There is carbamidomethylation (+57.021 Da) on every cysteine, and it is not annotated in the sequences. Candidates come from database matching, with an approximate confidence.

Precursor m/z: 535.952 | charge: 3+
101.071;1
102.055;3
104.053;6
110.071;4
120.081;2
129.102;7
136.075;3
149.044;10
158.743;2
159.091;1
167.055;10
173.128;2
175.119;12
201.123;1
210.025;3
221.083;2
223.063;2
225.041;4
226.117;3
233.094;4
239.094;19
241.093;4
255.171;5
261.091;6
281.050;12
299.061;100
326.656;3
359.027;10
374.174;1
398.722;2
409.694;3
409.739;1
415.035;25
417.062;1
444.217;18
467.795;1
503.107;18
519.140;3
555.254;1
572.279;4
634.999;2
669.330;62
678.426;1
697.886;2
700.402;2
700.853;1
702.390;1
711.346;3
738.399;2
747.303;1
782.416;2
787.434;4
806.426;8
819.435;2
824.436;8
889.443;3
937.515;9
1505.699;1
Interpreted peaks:
175.119 y1+ +R
444.217 y4+ +GPD
572.279 y5+ +Q
669.330 y6+ +P
782.416 y7+ +L
261.091 b2+ +ME
374.174 b3+ +L
711.346 b6+ +LHS
824.436 b7+ +L
937.515 b8+ +L
555.254 y5-NH3+
326.656 y6-NH3++
806.426 b7-H2O+
233.094 a2+
101.071 imm. Q
102.055 imm. E
104.053 imm. M
110.071 imm. H
Putative IDs:
#1 MELLHSLLPQGPDR: 99%
Theoretical neutral mass: 1604.8345 Da | Matched intensity: 36% | Cleavages seen: 8 of 13 | From protein: Probable E3 ubiquitin-protein ligase HERC1 (HERC1, Q15751) | Neutral mass: 1604.834 Da | Residues the ladder does not order: M1-E2, L4-S6, G11-D13

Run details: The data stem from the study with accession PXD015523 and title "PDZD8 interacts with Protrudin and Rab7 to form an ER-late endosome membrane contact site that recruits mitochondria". Organism of origin: Homo sapiens. Recorded for this sample: strain: HCT116; material: cells; treatment: DSP crosslinking; extract: immunoprecipitation, on-bead tryptic digest. Protease used: trypsin. Tandem mass spectra were obtained on Q Exactive Plus. Note that fragments of known charge are reported as if singly charged.